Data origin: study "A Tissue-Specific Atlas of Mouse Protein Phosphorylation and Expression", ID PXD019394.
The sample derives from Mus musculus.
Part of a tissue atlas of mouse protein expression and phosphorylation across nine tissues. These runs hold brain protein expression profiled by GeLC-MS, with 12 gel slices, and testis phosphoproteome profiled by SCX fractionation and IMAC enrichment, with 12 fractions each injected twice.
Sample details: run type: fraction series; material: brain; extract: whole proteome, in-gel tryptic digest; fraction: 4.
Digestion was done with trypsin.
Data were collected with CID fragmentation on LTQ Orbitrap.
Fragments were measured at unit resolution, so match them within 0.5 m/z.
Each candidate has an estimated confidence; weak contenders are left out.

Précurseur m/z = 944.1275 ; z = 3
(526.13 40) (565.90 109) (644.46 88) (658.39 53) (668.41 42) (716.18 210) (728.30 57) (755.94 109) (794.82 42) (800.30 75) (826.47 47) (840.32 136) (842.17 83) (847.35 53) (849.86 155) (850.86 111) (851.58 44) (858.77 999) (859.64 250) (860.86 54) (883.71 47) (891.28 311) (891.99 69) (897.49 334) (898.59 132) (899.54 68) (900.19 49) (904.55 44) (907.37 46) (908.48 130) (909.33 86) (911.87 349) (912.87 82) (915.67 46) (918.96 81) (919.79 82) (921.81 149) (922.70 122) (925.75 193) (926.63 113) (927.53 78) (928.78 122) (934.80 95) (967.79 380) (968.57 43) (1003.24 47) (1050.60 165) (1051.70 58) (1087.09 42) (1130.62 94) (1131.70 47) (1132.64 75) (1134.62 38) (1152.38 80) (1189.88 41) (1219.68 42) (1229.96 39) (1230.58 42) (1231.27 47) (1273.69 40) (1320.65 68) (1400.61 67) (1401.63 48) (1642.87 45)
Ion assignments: 668.41 [y6], 755.94 [y14^2+], 826.47 [b8], 840.32 [y16^2+], 842.17 [b18-H3PO4^2+], 883.71 [y17^2+], 891.28 [b18^2+], 897.49 [b9], 898.59 [b9 isotope], 911.87 [precursor-H3PO4^3+], 918.96 [y18^2+], 967.79 [y19^2+], 1003.24 [y20^2+], 1050.60 [y10], 1051.70 [y10 isotope], 1087.09 [y22^2+], 1130.62 [b23^2+], 1132.64 [y11-NH3], 1134.62 [b12-H2O], 1152.38 [b12], 1231.27 [y25-H3PO4^2+], 1320.65 [b14]
Hits:
- AAEEKEPAAPASPAPS[Phospho]PVPSPTPAQPQK, possible
- AAEEKEPAAPASPAPSPVPS[Phospho]PTPAQPQK, unlikely
- AAEEKEPAAPASPAPSPVPSPT[Phospho]PAQPQK, unlikely
Same sequence; the site is what is uncertain.
Source protein: MAP7 domain-containing protein 1 (Map7d1, A2AJI0)
Species: Mus musculus